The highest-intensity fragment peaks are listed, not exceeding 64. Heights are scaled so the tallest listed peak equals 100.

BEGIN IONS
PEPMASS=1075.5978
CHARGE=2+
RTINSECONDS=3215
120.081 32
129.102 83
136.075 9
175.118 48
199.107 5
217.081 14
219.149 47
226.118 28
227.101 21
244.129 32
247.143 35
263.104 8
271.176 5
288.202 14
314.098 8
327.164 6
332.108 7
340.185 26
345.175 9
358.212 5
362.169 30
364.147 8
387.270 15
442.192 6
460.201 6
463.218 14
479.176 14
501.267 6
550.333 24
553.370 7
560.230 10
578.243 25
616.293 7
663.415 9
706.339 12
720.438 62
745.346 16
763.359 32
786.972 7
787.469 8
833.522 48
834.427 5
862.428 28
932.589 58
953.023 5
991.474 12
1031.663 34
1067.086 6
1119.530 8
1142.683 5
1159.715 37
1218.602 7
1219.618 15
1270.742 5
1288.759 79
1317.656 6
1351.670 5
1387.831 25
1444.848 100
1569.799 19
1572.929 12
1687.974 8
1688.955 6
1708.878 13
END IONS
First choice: VFDTDKGVEQVVLGLYVIR, confident, 99%
Calculated mass: 2149.1783 Da
Bond coverage: 17 of 18
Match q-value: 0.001
Source protein: U6 snRNA-associated Sm-like protein LSm8 (LSM8, A0ABN9VUF6)
Measured neutral mass: 2149.181 Da
Assignments: 120.081 -> F immonium, 136.075 -> Y immonium, 175.118 -> y1, 217.081 -> int. DT, 219.149 -> a2, 244.129 -> int. DK, 247.143 -> b2, 263.104 -> int. FD, 271.176 -> y2-NH3, 288.202 -> y2, 314.098 -> int. DTD-H2O, 327.164 -> int. TDK-H2O, 332.108 -> int. DTD, 345.175 -> int. TDK, 362.169 -> b3, 364.147 -> int. FDT, 387.270 -> y3, 460.201 -> int. DTDK, 463.218 -> b4, 479.176 -> int. FDTD, 550.333 -> y4, 560.230 -> b5-H2O, 578.243 -> b5, 663.415 -> y5, 706.339 -> b6, 720.438 -> y6, 745.346 -> b7-H2O, 763.359 -> b7, 786.972 -> y14 2+, 787.469 -> y14 2+ M+1, 833.522 -> y7, 834.427 -> a8, 862.428 -> b8, 932.589 -> y8, 991.474 -> b9, 1031.663 -> y9, 1067.086 -> prec-NH3 2+, 1119.530 -> b10, 1142.683 -> y10-NH3, 1159.715 -> y10, 1218.602 -> b11, 1270.742 -> y11-H2O, 1288.759 -> y11, 1317.656 -> b12, 1387.831 -> y12, 1444.848 -> y13, 1572.929 -> y14, 1687.974 -> y15

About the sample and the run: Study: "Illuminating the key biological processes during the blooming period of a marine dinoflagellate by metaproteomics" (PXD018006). The biological material was derived from Prorocentrum donghaiense. The sample: material: cells (field phytoplankton); setting: coastal sea, dinoflagellate bloom area; extract: tryptic peptides, high-pH reversed-phase fraction. Protein cleavage by trypsin. The mass spectrometer used was Q Exactive HF, with HCD as the fragmentation method.